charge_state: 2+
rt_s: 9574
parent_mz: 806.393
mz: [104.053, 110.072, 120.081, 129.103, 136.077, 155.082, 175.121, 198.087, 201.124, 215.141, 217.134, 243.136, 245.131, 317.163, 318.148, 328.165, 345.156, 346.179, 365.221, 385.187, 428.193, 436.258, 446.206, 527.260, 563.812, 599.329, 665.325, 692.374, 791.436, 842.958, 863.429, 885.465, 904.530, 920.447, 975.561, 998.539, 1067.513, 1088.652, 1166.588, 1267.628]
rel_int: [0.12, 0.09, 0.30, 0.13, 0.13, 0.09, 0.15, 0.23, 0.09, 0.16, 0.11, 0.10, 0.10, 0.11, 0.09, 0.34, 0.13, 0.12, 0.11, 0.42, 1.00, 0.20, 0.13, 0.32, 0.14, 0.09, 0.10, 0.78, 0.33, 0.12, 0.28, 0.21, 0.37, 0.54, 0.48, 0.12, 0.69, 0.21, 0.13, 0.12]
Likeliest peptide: (carb)-GPFTVFGPTNDAFAK 0.85
PTMs: carbamylation on the N-terminus | Elemental formula: C75H106N18O22 | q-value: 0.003 | Protein match: FAS1 domain-containing protein (DPMN_136189, A0A9D4G0F2) | Measured neutral mass: 1610.771 Da
Peak annotations: F immonium 120.081 | y1-H2O 129.103 | internal-GP 155.082 | b2 198.087 | y2-NH3 201.124 | a3 317.163 | internal-PFT-H2O 328.165 | b3 345.156 | internal-PFT 346.179 | y3 365.221 | b4-H2O 428.193 | y4 436.258 | b4 446.206 | b5-H2O 527.260 | y6 665.325 | y8 863.429 | y9 920.447 | y10 1067.513 | y11 1166.588 | y12 1267.628

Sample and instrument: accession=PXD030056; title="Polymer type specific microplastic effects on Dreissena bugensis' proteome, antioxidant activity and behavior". The sample was taken from Dreissena rostriformis bugensis. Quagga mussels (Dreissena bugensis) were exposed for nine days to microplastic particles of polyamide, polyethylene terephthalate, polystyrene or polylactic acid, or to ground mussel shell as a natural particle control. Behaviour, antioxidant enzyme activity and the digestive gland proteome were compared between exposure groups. Sample conditions: material: digestive gland. Digestion of the proteins employed trypsin. For these measurements the instrument was Q Exactive HF-X.